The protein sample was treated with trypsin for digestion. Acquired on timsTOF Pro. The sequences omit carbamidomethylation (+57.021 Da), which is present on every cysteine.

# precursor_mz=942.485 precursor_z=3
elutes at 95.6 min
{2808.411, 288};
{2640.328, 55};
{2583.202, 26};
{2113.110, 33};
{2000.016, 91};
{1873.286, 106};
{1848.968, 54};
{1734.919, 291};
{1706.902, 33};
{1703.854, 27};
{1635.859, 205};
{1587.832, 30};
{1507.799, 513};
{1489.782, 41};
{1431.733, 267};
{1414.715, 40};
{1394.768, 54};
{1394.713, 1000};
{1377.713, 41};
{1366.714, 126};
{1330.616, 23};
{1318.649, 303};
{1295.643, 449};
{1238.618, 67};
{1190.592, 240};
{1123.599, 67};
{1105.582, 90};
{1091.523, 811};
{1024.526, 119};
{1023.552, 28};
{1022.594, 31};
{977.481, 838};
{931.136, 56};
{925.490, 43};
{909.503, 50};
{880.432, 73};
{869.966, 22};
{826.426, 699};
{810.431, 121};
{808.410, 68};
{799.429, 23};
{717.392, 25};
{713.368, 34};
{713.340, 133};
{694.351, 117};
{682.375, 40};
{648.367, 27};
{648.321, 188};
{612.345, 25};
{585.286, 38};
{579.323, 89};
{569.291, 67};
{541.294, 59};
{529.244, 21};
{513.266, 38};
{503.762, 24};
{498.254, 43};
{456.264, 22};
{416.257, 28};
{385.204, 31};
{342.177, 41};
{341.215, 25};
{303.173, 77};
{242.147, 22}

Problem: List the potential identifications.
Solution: APSELSQLPTVDGVIQVNPWDYLQR
Chance of being right: 99%
Other contenders: none in contention

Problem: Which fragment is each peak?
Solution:
- y2, 303.173
- y3, 416.257
- y4, 579.323
- y5, 694.351
- y6, 880.432
- y7, 977.481
- y8, 1091.523
- y9, 1190.592
- y10, 1318.649
- y11, 1431.733
- y13, 1587.832
- y17, 2000.016
- y18, 2113.110
- y24++, 1377.713
- b5, 498.254
- b6, 585.286
- b7, 713.340
- b8, 826.426
- b10, 1024.526
- b11, 1123.599
- b12, 1238.618
- b13, 1295.643
- b14, 1394.713
- b15, 1507.799
- b16, 1635.859
- b17, 1734.919
- b18, 1848.968
- y11-NH3, 1414.715
- y23-NH3, 2640.328
- b8-H2O, 808.410
- b11-H2O, 1105.582
- b15-H2O, 1489.782
- a14, 1366.714
- QL internal, 242.147
- VIQ internal, 341.215
- QVN internal, 342.177
- DGVI internal, 385.204
- PTVDGV internal, 569.291